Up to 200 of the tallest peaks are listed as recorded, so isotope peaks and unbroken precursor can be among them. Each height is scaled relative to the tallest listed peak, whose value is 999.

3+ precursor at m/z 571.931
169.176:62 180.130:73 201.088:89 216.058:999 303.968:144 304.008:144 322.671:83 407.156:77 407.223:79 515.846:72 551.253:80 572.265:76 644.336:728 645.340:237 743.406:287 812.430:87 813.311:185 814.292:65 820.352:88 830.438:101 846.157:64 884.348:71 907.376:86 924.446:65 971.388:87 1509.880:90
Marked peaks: 551.253 -> y4 | 813.311 -> y6 | 407.156 -> y6++ | 884.348 -> y7 | 971.388 -> y8 | 644.336 -> b6 | 322.671 -> b6++ | 743.406 -> b7 | 830.438 -> b8 | 820.352 -> y7-CH4SO | 812.430 -> b8-H2O | 645.340 -> b6 M+1
Top candidate: LRGTTDVSADM[Oxidation]QEM[Oxidation]K
Probability correct: 90%
PTMs: oxidation on M11 and oxidation on M14; Intensity explained: 50%; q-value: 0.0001; Protein's organism: Danio rerio

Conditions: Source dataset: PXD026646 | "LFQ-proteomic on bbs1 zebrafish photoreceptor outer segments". The sample under study is from Danio rerio. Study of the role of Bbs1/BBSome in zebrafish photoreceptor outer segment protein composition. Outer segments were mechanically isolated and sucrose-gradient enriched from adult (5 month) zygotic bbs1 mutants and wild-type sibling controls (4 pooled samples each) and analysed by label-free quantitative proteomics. Conditions of this sample: material: photoreceptor outer segments (retina); genotype: bbs1 knockout; time: adult, 5 months; extract: sucrose gradient enriched outer segments. Proteins were proteolysed with trypsin. Mass spectrometer Q Exactive HF, fragmentation HCD.